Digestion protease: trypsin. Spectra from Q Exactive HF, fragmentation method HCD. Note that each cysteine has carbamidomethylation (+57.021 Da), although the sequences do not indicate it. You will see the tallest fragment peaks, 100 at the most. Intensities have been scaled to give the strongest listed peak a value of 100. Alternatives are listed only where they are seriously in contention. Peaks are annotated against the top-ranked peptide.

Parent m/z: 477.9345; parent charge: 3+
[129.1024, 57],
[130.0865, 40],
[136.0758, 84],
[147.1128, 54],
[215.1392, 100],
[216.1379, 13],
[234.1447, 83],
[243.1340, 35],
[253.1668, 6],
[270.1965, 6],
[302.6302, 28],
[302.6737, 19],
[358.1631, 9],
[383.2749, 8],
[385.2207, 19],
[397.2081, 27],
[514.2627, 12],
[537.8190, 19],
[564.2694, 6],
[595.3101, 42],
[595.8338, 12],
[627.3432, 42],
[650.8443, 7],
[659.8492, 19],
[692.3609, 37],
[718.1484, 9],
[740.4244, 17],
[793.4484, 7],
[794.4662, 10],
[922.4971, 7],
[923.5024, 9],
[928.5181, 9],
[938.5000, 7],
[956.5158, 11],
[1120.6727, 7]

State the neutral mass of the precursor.
Using (m/z − 1.00728) × 3, the mass is 1430.782 Da.

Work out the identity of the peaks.
mz,ion
147.1128,y1
234.1447,y2
397.2081,y3
595.3101,y5
692.3609,y6
537.8190,y9^2+
659.8492,y11^2+
243.1340,b2
358.1631,b3
627.3432,b5
740.4244,b6
129.1024,y1-H2O
130.0865,y1-NH3
650.8443,y11-H2O^2+
215.1392,a2
383.2749,internal-LRI
385.2207,internal-DLR
514.2627,internal-EDLR
136.0758,Y immonium

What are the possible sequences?
LEDLRIPPTYSK
Estimated confidence: confident

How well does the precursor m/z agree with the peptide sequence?
The m/z calculates to 477.9329, so the error is +3.3 ppm.

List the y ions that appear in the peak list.
y1, y2, y3, y5, y6, y9 and y11.